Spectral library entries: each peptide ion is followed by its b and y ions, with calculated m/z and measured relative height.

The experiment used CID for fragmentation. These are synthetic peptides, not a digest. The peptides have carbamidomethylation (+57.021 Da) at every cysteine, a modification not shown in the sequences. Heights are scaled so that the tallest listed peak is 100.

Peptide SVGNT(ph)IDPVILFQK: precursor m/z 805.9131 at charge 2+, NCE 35
244.129; 3 "b3"
275.171; 5 "y2"
358.172; 4 "b4"
422.240; 27 "y3"
422.768; 11 "y7 2+"
480.282; 2 "y8 2+"
535.324; 60 "y4"
536.824; 23 "y9 2+"
539.186; 3 "b5"
627.331; 3 "y10 2+"
648.408; 26 "y5"
652.270; 9 "b6"
684.352; 5 "y11 2+"
712.863; 52 "y12 2+"
747.476; 9 "y6"
762.397; 10 "y13 2+"
767.297; 28 "b7"
844.529; 60 "y7"
959.556; 100 "y8"
963.418; 6 "b9"
1072.640; 15 "y9"
1076.502; 11 "b10"
1189.586; 10 "b11"
1253.654; 5 "y10"
1336.655; 4 "b12"
1367.697; 7 "y11"
1424.719; 2 "y12"
1464.713; 4 "b13"

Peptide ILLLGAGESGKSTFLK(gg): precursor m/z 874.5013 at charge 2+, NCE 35
261.156; 27 "y1"
340.259; 19 "b3"
374.240; 38 "y2"
453.344; 5 "b4"
510.365; 4 "b5"
520.311; 2 "b11 2+"
521.308; 16 "y3"
555.793; 2 "y9 2+"
563.827; 2 "b12 2+"
581.402; 11 "b6"
614.351; 1 "b13 2+"
619.822; 2 "y11 2+"
622.356; 7 "y4"
638.424; 7 "b7"
648.333; 11 "y12 2+"
687.885; 3 "b14 2+"
704.875; 34 "y13 2+"
709.388; 17 "y5"
744.427; 3 "b15 2+"
761.417; 49 "y14 2+"
767.466; 19 "b8"
817.959; 100 "y15 2+"
837.483; 13 "y6"
854.498; 11 "b9"
894.504; 33 "y7"
911.520; 4 "b10"
981.536; 55 "y8"
1039.615; 12 "b11"
1110.579; 19 "y9"
1126.647; 11 "b12"
1167.600; 75 "y10"
1227.694; 21 "b13"
1238.638; 23 "y11"
1295.659; 73 "y12"
1374.763; 41 "b14"
1408.743; 14 "y13"
1487.847; 76 "b15"
1521.827; 4 "y14"

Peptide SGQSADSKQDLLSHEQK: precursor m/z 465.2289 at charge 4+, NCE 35
145.061; 5 "b2"
273.119; 3 "b3"
275.171; 3 "y2"
314.656; 1 "y5 2+"
360.151; 3 "b4"
371.198; 2 "y6 2+"
427.740; 11 "y7 2+"
431.188; 1 "b5"
438.233; 97 "y11 3+"
476.576; 3 "y12 3+"
485.254; 2 "y8 2+"
500.255; 13 "y13 3+"
502.718; 3 "b10 2+"
528.581; 8 "b15 3+"
529.265; 100 "y14 3+"
541.273; 3 "y4"
546.215; 8 "b6"
549.283; 3 "y9 2+"
571.952; 49 "y15 3+"
590.959; 30 "y16 3+"
628.305; 4 "y5"
656.846; 4 "y11 2+"
714.360; 3 "y12 2+"
741.389; 1 "y6"
749.878; 2 "y13 2+"
793.394; 2 "y14 2+"

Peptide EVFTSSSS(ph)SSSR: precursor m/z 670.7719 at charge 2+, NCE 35
229.118; 8 "b2"
262.151; 6 "y2"
349.183; 14 "y3"
376.187; 7 "b3"
432.658; 1 "y8 2+"
436.215; 15 "y4"
477.234; 5 "b4"
483.182; 20 "y9 2+"
556.716; 100 "y10 2+"
564.266; 7 "b5"
606.251; 6 "y11 2+"
651.298; 3 "b6"
690.245; 15 "y6"
777.277; 27 "y7"
864.310; 53 "y8"
965.357; 42 "y9"
992.361; 2 "b9"
1112.426; 27 "y10"
1166.425; 1 "b11"

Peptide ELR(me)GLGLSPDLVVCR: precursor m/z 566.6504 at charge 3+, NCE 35
335.150; 5 "y2"
377.235; 3 "b7 2+"
413.251; 1 "b3"
420.751; 14 "b8 2+"
429.729; 100 "y7 2+"
434.218; 24 "y3"
469.277; 2 "b9 2+"
473.245; 13 "y8 2+"
526.790; 9 "b10 2+"
529.787; 2 "y9 2+"
533.286; 16 "y4"
558.298; 2 "y10 2+"
583.356; 19 "b5"
614.840; 1 "y11 2+"
632.867; 18 "b12 2+"
640.378; 1 "b6"
646.370; 5 "y5"
682.401; 6 "b13 2+"
728.409; 2 "y13 2+"
753.462; 9 "b7"
761.397; 4 "y6"
762.416; 3 "b14 2+"
840.494; 34 "b8"
858.450; 15 "y7"
945.482; 3 "y8"
1052.573; 1 "b10"

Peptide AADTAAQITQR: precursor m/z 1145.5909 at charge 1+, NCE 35
501.230; 1 "b6"
629.289; 3 "b7"
716.405; 1 "y6"
742.373; 3 "b8"
787.442; 3 "y7"
843.421; 1 "b9"
888.490; 100 "y8"
971.479; 1 "b10"
1003.517; 7 "y9"

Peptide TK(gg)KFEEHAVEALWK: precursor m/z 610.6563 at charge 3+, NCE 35
259.160; 1 "y4 2+"
310.182; 2 "b4 2+"
333.192; 21 "y2"
344.193; 20 "b2"
373.216; 3 "y6 2+"
374.703; 3 "b5 2+"
408.734; 2 "y7 2+"
439.224; 3 "b6 2+"
446.276; 7 "y3"
472.288; 9 "b3"
477.264; 44 "y8 2+"
507.754; 65 "b7 2+"
517.313; 24 "y4"
541.785; 46 "y9 2+"
543.272; 73 "b8 2+"
592.807; 47 "b9 2+"
619.356; 5 "b4"
646.356; 30 "y5"
657.328; 35 "b10 2+"
679.841; 33 "y11 2+"
692.846; 38 "b11 2+"
743.888; 57 "y12 2+"
745.424; 100 "y6"
748.399; 38 "b5"
749.388; 60 "b12 2+"
816.461; 81 "y7"
842.428; 37 "b13 2+"
864.957; 6 "y13 2+"
877.441; 14 "b6"
953.520; 7 "y8"
1014.500; 2 "b7"
1082.563; 2 "y9"
1085.537; 2 "b8"

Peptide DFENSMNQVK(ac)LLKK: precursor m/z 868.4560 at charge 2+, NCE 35
263.103; 3 "b2"
275.208; 10 "y2"
388.292; 12 "y3"
392.145; 6 "b3"
501.376; 24 "y4"
506.188; 5 "b4"
506.829; 2 "y8 2+"
572.350; 3 "y9 2+"
593.220; 9 "b5"
615.866; 14 "y10 2+"
618.272; 2 "b10 2+"
671.481; 53 "y5"
672.887; 49 "y11 2+"
674.814; 4 "b11 2+"
724.261; 5 "b6"
737.408; 43 "y12 2+"
770.550; 25 "y6"
795.403; 3 "b13 2+"
810.943; 100 "y13 2+"
838.304; 4 "b7"
898.608; 16 "y7"
966.362; 8 "b8"
1012.651; 52 "y8"
1065.431; 16 "b9"
1143.692; 29 "y9"
1230.724; 31 "y10"
1235.536; 9 "b10"
1344.767; 15 "y11"
1348.620; 9 "b11"
1461.704; 13 "b12"
1473.809; 3 "y12"

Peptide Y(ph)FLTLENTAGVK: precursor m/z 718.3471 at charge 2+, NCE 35
303.203; 7 "y3"
374.240; 7 "y4"
391.105; 42 "b2"
475.287; 9 "y5"
504.189; 24 "b3"
523.298; 6 "y10 2+"
589.330; 31 "y6"
596.832; 38 "y11 2+"
605.237; 38 "b4"
831.457; 67 "y8"
847.364; 12 "b6"
932.505; 100 "y9"
961.407; 3 "b7"
1045.589; 38 "y10"
1062.454; 2 "b8"
1133.491; 6 "b9"
1190.513; 1 "b10"
1192.657; 5 "y11"
1289.581; 11 "b11"

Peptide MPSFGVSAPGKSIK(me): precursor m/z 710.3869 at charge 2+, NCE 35
229.101; 5 "b2"
274.213; 2 "y2"
316.133; 7 "b3"
361.245; 6 "y3"
401.245; 4 "y8 2+"
463.201; 15 "b4"
479.290; 8 "y10 2+"
489.340; 6 "y4"
520.222; 14 "b5"
530.268; 3 "b11 2+"
546.361; 7 "y5"
552.824; 10 "y11 2+"
573.784; 12 "b12 2+"
596.340; 44 "y12 2+"
619.291; 24 "b6"
630.326; 8 "b13 2+"
643.414; 69 "y6"
644.867; 78 "y13 2+"
714.451; 1 "y7"
777.360; 10 "b8"
801.483; 100 "y8"
874.413; 4 "b9"
900.551; 31 "y9"
931.434; 2 "b10"
957.573; 67 "y10"
1059.529; 4 "b11"
1104.641; 15 "y11"
1146.561; 1 "b12"
1191.673; 14 "y12"
1259.645; 5 "b13"
1288.726; 4 "y13"

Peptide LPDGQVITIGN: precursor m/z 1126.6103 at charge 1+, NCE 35
511.251; 5 "b5"
517.298; 1 "y5"
610.320; 35 "b6"
723.404; 33 "b7"
744.425; 2 "y7"
801.446; 2 "y8"
824.451; 18 "b8"
937.535; 100 "b9"
994.557; 15 "b10"
1013.526; 2 "y10"

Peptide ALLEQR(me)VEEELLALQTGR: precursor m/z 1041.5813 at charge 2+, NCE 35
333.188; 3 "y3"
427.255; 2 "b4"
461.247; 5 "y4"
541.796; 2 "b9 2+"
555.314; 1 "b5"
574.331; 10 "y5"
606.317; 7 "b10 2+"
645.368; 18 "y6"
662.859; 5 "b11 2+"
679.370; 2 "y12 2+"
719.401; 2 "b12 2+"
725.430; 7 "b6"
758.452; 17 "y7"
764.428; 5 "y13 2+"
824.499; 4 "b7"
828.457; 100 "y14 2+"
871.536; 34 "y8"
892.979; 2 "y15 2+"
926.015; 6 "b16 2+"
949.521; 3 "y16 2+"
953.541; 27 "b8"
954.525; 5 "b17 2+"
1000.579; 37 "y9"
1006.063; 2 "y17 2+"
1082.584; 27 "b9"
1129.621; 43 "y10"
1211.627; 28 "b10"
1258.664; 35 "y11"
1324.711; 11 "b11"
1357.732; 46 "y12"
1437.795; 17 "b12"
1508.832; 20 "b13"
1621.916; 16 "b14"
1749.974; 5 "b15"
1908.044; 5 "b17"

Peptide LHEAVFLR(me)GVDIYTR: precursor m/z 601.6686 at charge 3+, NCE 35
251.150; 14 "b2"
380.193; 5 "b3"
451.230; 1 "b4"
490.787; 1 "b8 2+"
550.298; 1 "b5"
552.314; 8 "y4"
553.819; 2 "y9 2+"
568.832; 1 "b10 2+"
626.346; 3 "b11 2+"
627.354; 6 "y10 2+"
667.341; 1 "y5"
676.888; 7 "y11 2+"
712.406; 21 "y12 2+"
776.928; 100 "y13 2+"
823.431; 1 "y7"
845.457; 2 "y14 2+"